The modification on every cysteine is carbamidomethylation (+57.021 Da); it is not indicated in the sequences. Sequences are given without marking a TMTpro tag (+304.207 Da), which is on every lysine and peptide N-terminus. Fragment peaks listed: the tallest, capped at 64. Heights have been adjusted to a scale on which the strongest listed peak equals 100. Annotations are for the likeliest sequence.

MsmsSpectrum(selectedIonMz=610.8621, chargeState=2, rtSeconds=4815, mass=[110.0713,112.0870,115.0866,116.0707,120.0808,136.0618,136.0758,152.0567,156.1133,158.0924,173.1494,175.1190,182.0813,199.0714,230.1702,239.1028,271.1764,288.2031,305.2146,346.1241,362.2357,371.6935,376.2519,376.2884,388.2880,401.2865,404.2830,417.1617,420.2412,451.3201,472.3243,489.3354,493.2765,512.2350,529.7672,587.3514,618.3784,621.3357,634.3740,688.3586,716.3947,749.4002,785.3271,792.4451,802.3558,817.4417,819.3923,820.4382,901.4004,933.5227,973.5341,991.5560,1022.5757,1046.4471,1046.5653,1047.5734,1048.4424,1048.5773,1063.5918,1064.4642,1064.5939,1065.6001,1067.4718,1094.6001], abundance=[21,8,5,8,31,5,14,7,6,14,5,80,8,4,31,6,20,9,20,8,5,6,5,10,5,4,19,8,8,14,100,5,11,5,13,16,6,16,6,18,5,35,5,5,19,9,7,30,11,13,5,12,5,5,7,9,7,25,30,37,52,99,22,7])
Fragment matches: 175.12: y(1) +R; 288.20: y(2) +I; 401.29: y(3) +L; 472.32: y(4) +A; 587.35: y(5) +D; 716.39: y(6) +E; 817.44: y(7) +T; 404.28: b(1) +V; 634.37: b(3) +TE; 749.40: b(4) +D; 820.44: b(5) +A; 933.52: b(6) +L; 158.09: y(1)-NH3; 271.18: y(2)-NH3; 376.29: a(1); 792.45: a(5); 346.12: int TED; 417.16: int TEDA; 112.09: imm R-NH3; 305.21: tag ion
Best match: VTEDALIR [0.99]
Formula: C47[13C]7H94N12[15N]2O17 | Mass error: -0.0 ppm | Intensity explained: 40% | Bond coverage: 7 of 7 | Observed mass: 1219.710 Da | Order not shown by the fragments: none

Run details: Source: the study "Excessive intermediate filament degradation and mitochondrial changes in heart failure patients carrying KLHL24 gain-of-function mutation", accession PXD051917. Organism: Homo sapiens. The protease here was trypsin. Instrument: Orbitrap Exploris 480, HCD.